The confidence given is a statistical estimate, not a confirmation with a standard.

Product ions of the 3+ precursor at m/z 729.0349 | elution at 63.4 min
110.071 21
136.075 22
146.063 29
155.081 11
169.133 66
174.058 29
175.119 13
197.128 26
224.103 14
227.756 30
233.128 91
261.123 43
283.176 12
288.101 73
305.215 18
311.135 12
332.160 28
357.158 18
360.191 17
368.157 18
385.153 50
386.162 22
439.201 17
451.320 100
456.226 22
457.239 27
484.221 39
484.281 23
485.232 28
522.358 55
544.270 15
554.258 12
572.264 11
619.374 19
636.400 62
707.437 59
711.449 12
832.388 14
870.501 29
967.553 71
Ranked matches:
#1 (ac)-MNPVYSPGSSGVPYANAK(tmtpro) 99%
Modifications: acetylation on the N-terminus and a TMTpro tag on K18 | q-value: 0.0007 | Organism: Homo sapiens | Observed mass: 2184.083 Da | Residues the ladder does not order: Y5-V12
Assigned peaks: 451.32 y1+, 233.13 int. PY-CO, 288.10 b2+, 967.55 y6+, 169.13 int. PV-CO, 636.40 y3+, 707.44 y4+, 522.36 y2+, 385.15 b3+, 261.12 int. PY, 484.22 b4+, 146.06 a1+, 174.06 b1+, 870.50 y5+, 485.23 int. PGSSGV, 332.16 int. PYA, 197.13 int. PV, 484.28 y6++, 136.08 Y immonium, 456.23 a4+, 619.37 y3-NH3+, 357.16 a3+, 305.22 intact tag, 360.19 int. PVY, 155.08 int. PG

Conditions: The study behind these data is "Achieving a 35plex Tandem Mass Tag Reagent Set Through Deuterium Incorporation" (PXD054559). The specimen is from Homo sapiens. Sample details: material: cells. Digestion of the proteins employed trypsin. The peptide ions were fragmented by HCD.